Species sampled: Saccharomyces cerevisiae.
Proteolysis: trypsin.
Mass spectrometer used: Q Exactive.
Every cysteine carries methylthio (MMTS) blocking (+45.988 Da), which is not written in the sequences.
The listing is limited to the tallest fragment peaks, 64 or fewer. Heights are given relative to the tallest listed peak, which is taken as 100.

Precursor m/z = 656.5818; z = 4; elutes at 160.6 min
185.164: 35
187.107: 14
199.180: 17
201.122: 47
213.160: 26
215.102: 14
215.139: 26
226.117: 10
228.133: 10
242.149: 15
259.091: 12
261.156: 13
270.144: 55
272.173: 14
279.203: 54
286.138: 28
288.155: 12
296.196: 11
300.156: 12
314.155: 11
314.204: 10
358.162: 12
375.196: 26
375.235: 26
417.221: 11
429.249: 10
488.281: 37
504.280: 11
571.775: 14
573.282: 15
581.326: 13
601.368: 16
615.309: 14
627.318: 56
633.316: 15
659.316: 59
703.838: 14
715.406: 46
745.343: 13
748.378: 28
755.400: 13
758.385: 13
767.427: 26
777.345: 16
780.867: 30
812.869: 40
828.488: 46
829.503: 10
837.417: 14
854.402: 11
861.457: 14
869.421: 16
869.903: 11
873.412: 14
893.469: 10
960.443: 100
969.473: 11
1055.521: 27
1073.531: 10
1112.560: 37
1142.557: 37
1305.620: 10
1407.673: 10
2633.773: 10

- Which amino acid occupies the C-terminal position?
  Arginine (R).

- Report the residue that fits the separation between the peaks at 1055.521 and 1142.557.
  Gap 87.036: serine (S), residue mass 87.032.

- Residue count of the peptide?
  24 residues in total.

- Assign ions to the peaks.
  375.235: y3 | 627.318: y5 | 1055.521: y9 | 1142.557: y10 | 571.775: y10^2 | 1305.620: y11 | 703.838: y12^2 | 777.345: y13^2 | 812.869: y14^2 | 869.421: y15^2 | 969.473: y17^2 | 288.155: b3 | 573.282: b6 | 837.417: y15-CH4SO^2 | 270.144: b3-H2O | 755.400: b8-H2O | 286.138: internal ADV | 296.196: internal LSI-H2O | 300.156: internal LAD | 314.204: internal LSI

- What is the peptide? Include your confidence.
  SSLADVLSILAM[+15.9949]TYSENGKHDSLR
Confidence in the match: near certain, 99%
Competing matches: none close

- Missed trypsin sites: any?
  The sequence shows 1: after K19.

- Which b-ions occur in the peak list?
  b3 and b6.